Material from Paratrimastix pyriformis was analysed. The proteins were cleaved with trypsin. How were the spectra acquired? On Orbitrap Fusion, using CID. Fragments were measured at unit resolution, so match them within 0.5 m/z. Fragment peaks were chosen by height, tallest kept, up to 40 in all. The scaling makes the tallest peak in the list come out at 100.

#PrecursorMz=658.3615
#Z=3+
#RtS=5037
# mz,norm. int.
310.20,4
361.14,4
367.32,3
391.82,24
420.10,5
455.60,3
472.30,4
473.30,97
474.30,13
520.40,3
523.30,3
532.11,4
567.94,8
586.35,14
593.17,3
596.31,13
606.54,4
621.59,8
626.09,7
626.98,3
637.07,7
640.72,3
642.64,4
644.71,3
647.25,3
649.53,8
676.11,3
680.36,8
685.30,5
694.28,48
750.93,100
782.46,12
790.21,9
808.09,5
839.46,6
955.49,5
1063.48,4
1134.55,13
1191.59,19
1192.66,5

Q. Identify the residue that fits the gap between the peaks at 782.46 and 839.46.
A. A gap of 57.00 fits glycine (G), residue mass 57.02.

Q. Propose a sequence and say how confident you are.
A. [Acetyl]-M[Oxidation]EK[TMT6plex]EEEAGPVLPK[TMT6plex]
Reliability: 99%

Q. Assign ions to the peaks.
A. 391.82 is y5^2 | 473.30 is y2 | 474.30 is y2 isotope | 520.40 is y8^2 | 523.30 is b6-H2O^2 | 532.11 is b6^2 | 567.94 is b7^2 | 586.35 is y3 | 596.31 is b8^2 | 644.71 is b9^2 | 649.53 is y10^2 | 694.28 is b10^2 | 750.93 is b11^2 | 782.46 is y5 | 790.21 is b12-H2O^2 | 839.46 is y6 | 1063.48 is b6 | 1134.55 is b7 | 1191.59 is b8 | 1192.66 is b8 isotope

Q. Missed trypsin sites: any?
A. Uncut after K3; total 1.

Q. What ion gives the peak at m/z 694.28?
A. m/z 694.28 = b10^2; the first 10 residues (MEKEEEAGPV), charge 2+.